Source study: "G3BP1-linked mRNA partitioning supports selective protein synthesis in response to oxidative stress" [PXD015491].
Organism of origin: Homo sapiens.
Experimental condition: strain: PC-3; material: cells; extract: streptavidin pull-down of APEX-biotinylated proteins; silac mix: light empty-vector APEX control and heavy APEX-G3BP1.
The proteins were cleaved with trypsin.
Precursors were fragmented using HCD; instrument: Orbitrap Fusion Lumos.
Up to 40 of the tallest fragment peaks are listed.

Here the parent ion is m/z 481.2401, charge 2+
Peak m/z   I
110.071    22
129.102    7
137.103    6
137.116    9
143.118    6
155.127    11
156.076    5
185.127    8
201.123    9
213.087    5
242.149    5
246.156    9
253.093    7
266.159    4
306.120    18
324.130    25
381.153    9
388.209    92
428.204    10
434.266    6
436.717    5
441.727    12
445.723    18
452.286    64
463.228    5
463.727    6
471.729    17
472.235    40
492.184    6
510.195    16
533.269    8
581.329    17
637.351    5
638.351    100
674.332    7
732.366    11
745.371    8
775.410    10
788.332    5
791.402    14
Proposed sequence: ADHGEPIGR[Label:13C(6)15N(4)]
Confidence: very high, 99%
Modified residues: a heavy SILAC label on R9 | Formula: C33[13C]6H62N10[15N]4O14 | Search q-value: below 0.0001 | Neutral mass: 960.466 Da | Order not shown by the fragments: P6-I7
Fragment annotation: y1 at 185.13, y2 at 242.15, y4 at 452.29, y5 at 581.33, y6 at 638.35, y7 at 775.41, y7^2+ at 388.21, y8^2+ at 445.72, b3 at 324.13, b4 at 381.15, b5 at 510.20, y8-18^2+ at 436.72, b3-18 at 306.12, b5-18 at 492.18, prec-18^2+ at 472.24, int DH at 253.09, Imm-H at 110.07